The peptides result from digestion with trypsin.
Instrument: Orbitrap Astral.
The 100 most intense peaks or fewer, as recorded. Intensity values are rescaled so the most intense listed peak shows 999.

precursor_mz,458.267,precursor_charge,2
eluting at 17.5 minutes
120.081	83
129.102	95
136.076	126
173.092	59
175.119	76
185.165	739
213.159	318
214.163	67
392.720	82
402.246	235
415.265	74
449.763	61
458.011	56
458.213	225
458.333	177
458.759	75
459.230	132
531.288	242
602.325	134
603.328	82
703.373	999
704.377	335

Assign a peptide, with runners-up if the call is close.
1) LVTAEGLGR | 99%

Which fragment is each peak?
| m/z | ion |
|---|---|
| 173.092 | int. TA |
| 175.119 | y1+ |
| 185.165 | a2+ |
| 213.159 | b2+ |
| 214.163 | b2+ isotope |
| 392.720 | y8-H2O++ |
| 402.246 | y4+ |
| 531.288 | y5+ |
| 602.325 | y6+ |
| 603.328 | y6+ isotope |
| 703.373 | y7+ |
| 704.377 | y7+ isotope |

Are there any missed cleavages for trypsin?
No, none.